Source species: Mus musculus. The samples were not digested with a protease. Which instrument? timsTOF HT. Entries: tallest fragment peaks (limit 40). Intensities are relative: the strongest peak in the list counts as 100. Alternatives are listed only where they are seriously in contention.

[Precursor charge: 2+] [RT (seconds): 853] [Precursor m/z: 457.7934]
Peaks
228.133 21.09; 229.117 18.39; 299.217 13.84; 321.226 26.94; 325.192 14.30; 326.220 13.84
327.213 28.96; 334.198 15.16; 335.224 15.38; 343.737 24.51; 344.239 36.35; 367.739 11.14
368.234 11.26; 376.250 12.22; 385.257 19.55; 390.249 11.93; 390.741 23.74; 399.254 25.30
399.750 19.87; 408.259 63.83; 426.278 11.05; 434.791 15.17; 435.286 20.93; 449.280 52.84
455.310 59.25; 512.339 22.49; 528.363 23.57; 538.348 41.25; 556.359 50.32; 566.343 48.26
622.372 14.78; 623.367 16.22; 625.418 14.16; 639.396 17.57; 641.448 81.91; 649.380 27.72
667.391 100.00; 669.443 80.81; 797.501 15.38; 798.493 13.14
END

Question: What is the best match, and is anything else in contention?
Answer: RGLKTLQV
Confidence in the match: probable, 95%

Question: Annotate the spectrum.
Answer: {"327.213": "b3", "455.310": "b4", "556.359": "b5", "669.443": "b6", "335.224": "b6++", "797.501": "b7", "399.254": "b7++", "228.133": "y2-H2O", "229.117": "y2-NH3", "538.348": "b5-H2O", "326.220": "b6-H2O++", "390.249": "b7-H2O++", "390.741": "b7-NH3++", "299.217": "a3", "528.363": "a5", "641.448": "a6", "449.280": "prec-NH3++"}

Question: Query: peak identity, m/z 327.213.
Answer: At m/z 327.213: b3, corresponding to the first 3 residues (RGL), charge 1+.